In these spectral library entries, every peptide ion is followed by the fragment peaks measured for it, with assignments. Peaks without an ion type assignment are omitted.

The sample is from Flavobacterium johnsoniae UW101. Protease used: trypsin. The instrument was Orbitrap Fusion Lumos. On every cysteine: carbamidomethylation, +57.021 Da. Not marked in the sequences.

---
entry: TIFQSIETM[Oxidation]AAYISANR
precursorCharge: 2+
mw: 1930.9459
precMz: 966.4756
mz: [158.091, 173.127, 175.118, 187.143, 198.086, 201.122, 215.138, 216.097, 248.138, 261.158, 272.134, 276.133, 289.160, 311.170, 320.126, 329.181, 344.196, 345.154, 360.197, 362.206, 363.165, 389.215, 430.202, 447.229, 490.265, 559.284, 560.312, 577.294, 672.365, 706.348, 723.374, 794.411, 848.422, 865.447, 948.484, 1012.480, 1049.530, 1113.527, 1178.571, 1224.559, 1242.568, 1291.653, 1338.638, 1355.651, 1378.684, 1424.666, 1442.684, 1506.742, 1653.808]
rel: [27, 26, 141, 787, 61, 40, 472, 54, 26, 35, 90, 467, 78, 45, 23, 25, 54, 267, 118, 121, 186, 21, 60, 547, 33, 86, 257, 66, 46, 45, 467, 319, 26, 447, 320, 123, 693, 199, 999, 63, 324, 455, 22, 116, 800, 38, 240, 138, 126]
ion: ["y1-NH3", "int. SI-CO", "y1", "a2", "int. QS-H2O", "int. SI", "b2", "int. QS", "int. FQ-CO", "int. IF", "y2-NH3", "int. FQ", "y2", "int. QSI-H2O", "int. TM[Oxidation]A", "int. QSI", "b3-H2O", "int. FQS-H2O", "y3", "b3", "int. FQS", "int. IFQ", "y4-NH3", "y4", "b4", "b5-H2O", "y5", "b5", "b6-H2O", "y6-NH3", "y6", "y7", "y8-NH3", "y8", "y9-CH4SO", "y9", "y10-CH4SO", "y10", "y11-CH4SO", "y11-H2O", "y11", "y12-CH4SO", "y12-NH3", "y12", "y13-CH4SO", "y13-H2O", "y13", "y14-CH4SO", "y15-CH4SO"]
Confidence: near certain

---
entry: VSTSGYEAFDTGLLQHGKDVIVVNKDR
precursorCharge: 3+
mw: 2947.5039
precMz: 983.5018
mz: [159.112, 161.091, 169.096, 171.075, 175.118, 187.107, 189.086, 193.096, 195.086, 221.091, 228.097, 246.107, 270.143, 272.159, 290.144, 293.112, 308.123, 350.133, 357.175, 364.148, 387.185, 414.196, 418.240, 421.170, 437.164, 515.254, 532.281, 631.349, 690.386, 730.416, 745.412, 745.906, 810.957, 843.499, 867.501, 896.008, 896.511, 937.528, 938.024, 942.566, 946.534, 995.539, 1004.046, 1040.568, 1057.592, 1069.072, 1077.578, 1104.590, 1113.098, 1168.613, 1169.115, 1177.616, 1178.118, 1185.684, 1225.682, 1242.707, 1259.149, 1287.657, 1322.670, 1331.172, 1331.674, 1362.747, 1379.763, 1489.810, 1490.801, 1507.820, 1620.904]
rel: [110, 60, 81, 150, 404, 155, 97, 125, 42, 90, 102, 51, 199, 73, 90, 130, 111, 62, 59, 76, 114, 54, 66, 67, 59, 56, 200, 257, 175, 395, 44, 143, 148, 290, 65, 126, 153, 44, 87, 491, 329, 64, 217, 58, 389, 55, 397, 66, 346, 87, 154, 163, 274, 189, 61, 999, 95, 111, 49, 75, 163, 57, 700, 51, 156, 201, 144]
ion: ["a2", "int. ST-CO", "b2-H2O", "int. ST-H2O", "y1", "b2", "int. ST", "int. GY-CO", "int. HG", "int. GY", "int. TSG-H2O", "int. TSG", "b3-H2O", "int. TGL", "y2", "int. YE", "int. SGY", "int. GYE", "b4-H2O", "int. YEA", "int. DTGL", "b5-H2O", "y3", "int. GYEA", "int. SGYE", "y4-NH3", "y4", "y5", "y12²⁺", "y6", "y13-H2O²⁺", "y13-NH3²⁺", "y14²⁺", "y7", "y15²⁺", "y16²⁺", "y16²⁺ isotope", "y17-H2O²⁺", "y17-NH3²⁺", "y8", "y17²⁺", "y18-NH3²⁺", "y18²⁺", "y9-NH3", "y9", "y19-NH3²⁺", "y19²⁺", "y20-NH3²⁺", "y20²⁺", "y21-H2O²⁺", "y21-NH3²⁺", "y21²⁺", "y21²⁺ isotope", "y10", "y11-NH3", "y11", "y22²⁺", "y23²⁺", "y24-NH3²⁺", "y24²⁺", "y24²⁺ isotope", "y12-NH3", "y12", "y13-H2O", "y13-NH3", "y13", "y14"]
Confidence: near certain

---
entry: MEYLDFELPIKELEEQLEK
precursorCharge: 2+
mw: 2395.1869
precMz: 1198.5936
mz: [183.148, 211.143, 215.138, 229.117, 233.094, 235.106, 243.132, 249.122, 249.158, 258.107, 258.143, 259.090, 261.089, 263.101, 276.154, 277.117, 277.153, 293.112, 339.238, 353.180, 369.139, 371.192, 371.226, 376.184, 387.149, 388.184, 389.237, 390.201, 392.143, 392.180, 406.196, 424.152, 468.279, 499.286, 500.231, 500.267, 505.227, 509.240, 517.296, 521.223, 537.235, 581.362, 628.325, 634.251, 646.338, 652.261, 710.404, 757.369, 775.379, 799.328, 870.451, 872.961, 888.461, 910.360, 928.370, 999.494, 1017.502, 1068.562, 1145.597, 1337.713, 1355.732, 1468.812, 1469.814, 1597.847, 1744.924, 1859.940]
rel: [85, 76, 44, 46, 249, 74, 50, 64, 151, 55, 210, 41, 999, 85, 137, 151, 131, 81, 108, 48, 55, 55, 72, 58, 41, 54, 131, 47, 184, 244, 43, 610, 109, 40, 55, 97, 120, 73, 88, 43, 51, 128, 52, 63, 191, 119, 161, 90, 134, 70, 65, 37, 182, 50, 55, 116, 172, 47, 189, 67, 791, 129, 145, 77, 62, 85]
ion: ["int. LP-CO", "int. LP", "int. EL-CO", "int. LD", "a2", "int. DF-CO", "int. EL", "int. FE-CO", "int. YL-CO", "int. EQ", "y2-H2O", "int. EE", "b2", "int. DF", "y2", "int. FE", "int. YL", "int. EY", "int. PIK", "int. EQL-H2O", "int. EEQ-H2O", "int. EQL", "y3-H2O", "int. LDF", "int. EEQ", "int. EYL-H2O", "y3", "int. FEL", "int. DFE", "int. YLD", "int. EYL", "b3", "int. PIKE", "y4-H2O", "int. LEEQ", "y4-NH3", "int. LDFE", "a4", "y4", "int. EYLD", "b4", "int. PIKEL", "y5-H2O", "b5-H2O", "y5", "b5", "int. PIKELE", "y6-H2O", "y6", "b6", "y7-H2O", "y14²⁺", "y7", "b7-H2O", "b7", "y8-H2O", "y8", "y17²⁺", "y9", "y11-H2O", "y11", "y12", "y12 isotope", "y13", "y14", "y15"]
Confidence: near certain